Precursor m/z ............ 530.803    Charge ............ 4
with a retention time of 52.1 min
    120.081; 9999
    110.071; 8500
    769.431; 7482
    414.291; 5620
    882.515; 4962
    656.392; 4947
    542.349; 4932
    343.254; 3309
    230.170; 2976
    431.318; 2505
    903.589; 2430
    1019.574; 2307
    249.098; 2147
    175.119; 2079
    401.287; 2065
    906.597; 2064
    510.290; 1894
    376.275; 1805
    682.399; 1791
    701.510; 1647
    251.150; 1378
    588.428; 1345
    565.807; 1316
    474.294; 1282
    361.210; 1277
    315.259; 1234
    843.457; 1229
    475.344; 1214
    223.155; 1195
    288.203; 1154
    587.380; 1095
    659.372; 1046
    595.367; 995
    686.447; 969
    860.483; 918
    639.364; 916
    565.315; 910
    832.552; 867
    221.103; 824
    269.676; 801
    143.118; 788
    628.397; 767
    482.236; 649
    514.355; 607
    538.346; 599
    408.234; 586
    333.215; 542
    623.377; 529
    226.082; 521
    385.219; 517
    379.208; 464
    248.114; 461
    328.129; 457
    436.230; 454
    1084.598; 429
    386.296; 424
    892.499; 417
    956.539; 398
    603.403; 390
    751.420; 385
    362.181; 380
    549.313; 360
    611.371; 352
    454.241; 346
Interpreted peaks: 110.071 imm(H); 120.081 imm(F); 175.119 y1; 223.155 int(HL-CO); 230.170 whole tag; 251.150 int(HL); 269.676 y4++; 288.203 y2; 315.259 a1; 343.254 b1; 379.208 int(LQH); 385.219 y7++; 386.296 a2; 401.287 y3; 414.291 b2; 436.230 int(GLQH); 510.290 y9++; 514.355 a3; 538.346 y4; 542.349 b3; 565.315 y10-H2O++; 565.807 y10-NH3++; 595.367 y5; 628.397 a4; 639.364 b4-NH3; 656.392 b4; 659.372 y12++; 682.399 y6; 751.420 y7-H2O; 769.431 y7; 843.457 b6-NH3; 860.483 b6; 882.515 y8; 956.539 b7-NH3; 1019.574 y9; 1084.598 b8-NH3
Best match: (+229.16)-IAQNFGLQHLSSGHLLR
ID confidence: 0.99
Alternative assignments: none close
Modifications: a TMT 6/10/11-plex tag on the N-terminus; Calculated monoisotopic mass: 2119.1853 Da; Explained intensity: 74%; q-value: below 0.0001; Protein: Adenylate kinase 4, mitochondrial (Ak4, Q9WUR9); Location: 25-41; Neutral mass: 2119.183 Da; Order not fixed by the main ion series: L7-Q8

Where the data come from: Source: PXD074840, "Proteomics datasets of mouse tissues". The material is from Mus musculus. enzyme=trypsin. The peptide ions were fragmented by HCD; the mass spectrometer was Orbitrap Exploris 240.